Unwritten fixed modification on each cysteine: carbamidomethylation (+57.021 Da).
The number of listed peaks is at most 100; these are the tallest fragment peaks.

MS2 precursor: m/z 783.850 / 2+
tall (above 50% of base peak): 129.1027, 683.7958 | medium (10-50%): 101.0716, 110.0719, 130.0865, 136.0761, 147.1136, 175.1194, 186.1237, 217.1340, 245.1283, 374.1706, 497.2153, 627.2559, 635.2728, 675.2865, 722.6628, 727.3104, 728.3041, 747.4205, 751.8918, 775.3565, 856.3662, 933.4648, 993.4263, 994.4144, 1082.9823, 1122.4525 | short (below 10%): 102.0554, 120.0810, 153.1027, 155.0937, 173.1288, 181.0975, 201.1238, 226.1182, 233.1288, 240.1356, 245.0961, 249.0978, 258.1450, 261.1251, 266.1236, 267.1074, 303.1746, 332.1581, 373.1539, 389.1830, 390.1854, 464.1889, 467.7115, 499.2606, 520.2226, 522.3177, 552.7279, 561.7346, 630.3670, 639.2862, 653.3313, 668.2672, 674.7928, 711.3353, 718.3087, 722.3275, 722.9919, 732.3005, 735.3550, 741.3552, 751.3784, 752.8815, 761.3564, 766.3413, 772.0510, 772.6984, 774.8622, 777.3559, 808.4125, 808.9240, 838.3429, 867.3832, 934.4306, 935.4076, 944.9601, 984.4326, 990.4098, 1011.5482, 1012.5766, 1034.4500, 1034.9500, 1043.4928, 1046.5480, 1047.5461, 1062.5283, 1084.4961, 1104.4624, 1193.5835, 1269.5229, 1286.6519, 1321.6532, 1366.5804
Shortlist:
1. ISPFEHQTYCQ(deam)R (confidence 99%)
PTMs: deamidation on Q11
Elemental formula: C68H99N19O22S
Matched intensity: 55%
Bonds covered: 10 of 11
Observed mass: 1565.685 Da
Order not fixed by the main ion series: C10-Q11
Peak annotations: 101.0716: imm(Q) | 102.0554: imm(E) | 110.0719: imm(H) | 120.0810: imm(F) | 136.0761: imm(Y) | 173.1288: a2 | 175.1194: y1 | 201.1238: b2 | 217.1340: internal PF-CO | 245.1283: internal PF | 249.0978: internal EH-H2O | 266.1236: internal HQ | 267.1074: internal EH | 332.1581: internal SPF | 374.1706: internal PFE | 464.1889: y3 | 497.2153: y7²⁺ | 552.7279: y8-H2O²⁺ | 561.7346: y8²⁺ | 627.2559: y4 | 635.2728: y9²⁺ | 639.2862: internal PFEHQ | 674.7928: y10-H2O²⁺ | 675.2865: y10-NH3²⁺ | 683.7958: y10²⁺ | 711.3353: b6 | 718.3087: y11-H2O²⁺ | 727.3104: y11²⁺ | 728.3041: y5 | 774.8622: prec-H2O²⁺ | 838.3429: y6-H2O | 856.3662: y6 | 993.4263: y7 | 1104.4624: y8-H2O | 1122.4525: y8 | 1269.5229: y9 | 1366.5804: y10

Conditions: Material from Homo sapiens was analysed. Recorded for this sample: material: cells; extract: HLA class I bound peptides (immunoprecipitation); fraction: SCX fraction 2. Fragmentation: HCD.